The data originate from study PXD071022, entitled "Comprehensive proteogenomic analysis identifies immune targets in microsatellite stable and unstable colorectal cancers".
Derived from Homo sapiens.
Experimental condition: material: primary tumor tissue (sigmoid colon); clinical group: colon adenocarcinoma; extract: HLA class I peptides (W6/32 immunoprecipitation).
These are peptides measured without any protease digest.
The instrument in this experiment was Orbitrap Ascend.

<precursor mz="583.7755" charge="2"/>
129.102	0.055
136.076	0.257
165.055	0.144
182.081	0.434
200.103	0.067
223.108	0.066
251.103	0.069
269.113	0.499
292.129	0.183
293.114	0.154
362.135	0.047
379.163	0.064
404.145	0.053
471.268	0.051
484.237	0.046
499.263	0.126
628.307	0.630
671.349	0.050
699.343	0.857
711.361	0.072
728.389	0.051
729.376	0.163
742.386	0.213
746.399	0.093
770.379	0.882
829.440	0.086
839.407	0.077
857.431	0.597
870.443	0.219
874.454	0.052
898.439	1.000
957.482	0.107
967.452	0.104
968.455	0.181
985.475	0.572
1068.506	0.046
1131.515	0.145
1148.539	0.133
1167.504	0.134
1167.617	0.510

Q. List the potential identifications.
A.
#1 RENVEAAQSY, 99%

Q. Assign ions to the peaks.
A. 182.081 is y(1); 269.113 is y(2); 499.263 is b(4); 628.307 is b(5); 699.343 is b(6); 770.379 is b(7); 898.439 is b(8); 985.475 is b(9); 251.103 is y(2)-H2O; 379.163 is y(3)-H2O; 967.452 is b(9)-H2O; 484.237 is b(9)-H2O²⁺; 471.268 is a(4); 671.349 is a(6); 742.386 is a(7); 870.443 is a(8); 957.482 is a(9); 200.103 is int. AQ; 136.076 is Y immonium

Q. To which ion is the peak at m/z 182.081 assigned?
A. For m/z 182.081, the assignment is y(1): the last residue (Y), charge 1+.

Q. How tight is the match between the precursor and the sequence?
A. Expected m/z 583.7755; deviation +0.1 ppm.

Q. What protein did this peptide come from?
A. Cytokine receptor-like factor 3 (CRLF3, Q8IUI8), residues 17 to 26.

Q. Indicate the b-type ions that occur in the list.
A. b4, b5, b6, b7, b8 and b9.